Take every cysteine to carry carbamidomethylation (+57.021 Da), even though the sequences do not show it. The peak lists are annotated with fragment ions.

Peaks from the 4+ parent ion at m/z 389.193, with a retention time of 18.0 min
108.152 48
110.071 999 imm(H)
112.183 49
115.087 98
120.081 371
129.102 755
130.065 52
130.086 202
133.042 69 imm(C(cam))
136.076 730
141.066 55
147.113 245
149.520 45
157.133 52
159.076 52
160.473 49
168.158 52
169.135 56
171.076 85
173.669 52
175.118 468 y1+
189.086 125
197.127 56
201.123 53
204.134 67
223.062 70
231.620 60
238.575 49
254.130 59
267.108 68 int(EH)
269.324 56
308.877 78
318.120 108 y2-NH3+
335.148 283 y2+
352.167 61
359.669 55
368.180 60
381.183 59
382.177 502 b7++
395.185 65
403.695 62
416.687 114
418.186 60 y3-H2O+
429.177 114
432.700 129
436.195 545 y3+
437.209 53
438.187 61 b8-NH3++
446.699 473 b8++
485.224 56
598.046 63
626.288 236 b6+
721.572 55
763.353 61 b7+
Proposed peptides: {"DGRPAEHEILTCR": "99%"}
Molecular formula: C63H104N22O22S
Calculated mass: 1552.7416 Da
Share of listed intensity explained: 46%
Bonds covered: 6 of 12
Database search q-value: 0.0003
Protein match: polyribonucleotide nucleotidyltransferase (PHATRDRAFT_20608, B7G0I4)
Position in protein: 155-167
Species: Phaeodactylum tricornutum
Measured neutral mass: 1552.743 Da

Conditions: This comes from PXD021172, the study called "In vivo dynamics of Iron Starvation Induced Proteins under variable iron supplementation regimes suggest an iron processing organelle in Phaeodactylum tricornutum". This one is from Phaeodactylum tricornutum. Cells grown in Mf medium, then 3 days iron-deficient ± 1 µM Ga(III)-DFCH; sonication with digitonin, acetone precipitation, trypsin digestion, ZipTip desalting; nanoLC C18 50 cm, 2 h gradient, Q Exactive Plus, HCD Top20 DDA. Sample conditions: material: cells. Proteins were digested with trypsin. Tandem mass spectra were obtained on Q Exactive Plus.